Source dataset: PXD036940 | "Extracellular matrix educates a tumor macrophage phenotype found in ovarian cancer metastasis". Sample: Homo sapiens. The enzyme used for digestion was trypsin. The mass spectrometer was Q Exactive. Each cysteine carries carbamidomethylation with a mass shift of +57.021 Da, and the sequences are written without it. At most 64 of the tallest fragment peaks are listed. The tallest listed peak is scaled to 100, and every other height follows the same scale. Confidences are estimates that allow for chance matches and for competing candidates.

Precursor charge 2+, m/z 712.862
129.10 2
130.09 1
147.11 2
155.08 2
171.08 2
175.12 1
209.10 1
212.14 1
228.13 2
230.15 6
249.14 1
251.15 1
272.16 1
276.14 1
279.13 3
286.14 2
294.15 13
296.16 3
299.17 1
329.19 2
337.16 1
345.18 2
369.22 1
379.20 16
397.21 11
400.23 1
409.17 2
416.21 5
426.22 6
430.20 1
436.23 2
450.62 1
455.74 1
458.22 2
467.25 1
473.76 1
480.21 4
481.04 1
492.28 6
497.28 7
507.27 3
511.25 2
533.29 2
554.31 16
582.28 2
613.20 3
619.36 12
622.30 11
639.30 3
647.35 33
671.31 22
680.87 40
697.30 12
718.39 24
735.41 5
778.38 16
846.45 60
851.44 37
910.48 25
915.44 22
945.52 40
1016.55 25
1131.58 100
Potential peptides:
#1 (-17.03)-QIATLHAQVADM(+15.99)K, probability 0.99
Molecular formula: C61H101N17O20S
Cleavages seen: 10 of 12
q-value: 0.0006
Protein: Myosin-9 (MYH9, P35579)
Position in protein: 1358-1370
Neutral mass: 1423.709 Da
Residues the ladder does not order: Q1-A3
Fragment ions: 147.11 y1, 294.15 y2, 409.17 y3, 480.21 y4, 778.38 y7, 915.44 y8, 458.22 y8²⁺, 296.16 b3, 397.21 b4, 647.35 b6, 718.39 b7, 846.45 b8, 945.52 b9, 1016.55 b10, 1131.58 b11, 129.10 y1-H2O, 130.09 y1-NH3, 230.15 y2-CH4SO, 276.14 y2-H2O, 345.18 y3-CH4SO, 416.21 y4-CH4SO, 851.44 y8-CH4SO, 426.22 y8-CH4SO²⁺, 279.13 b3-NH3, 379.20 b4-H2O, 492.28 b5-H2O, 369.22 a4, 619.36 a6, 680.87 precursor-CH4SO²⁺, 209.10 HA internal, 228.13 QV internal, 251.15 LH internal, 286.14 VAD internal, 299.17 AQV internal, 337.16 HAQ internal, 436.23 HAQV internal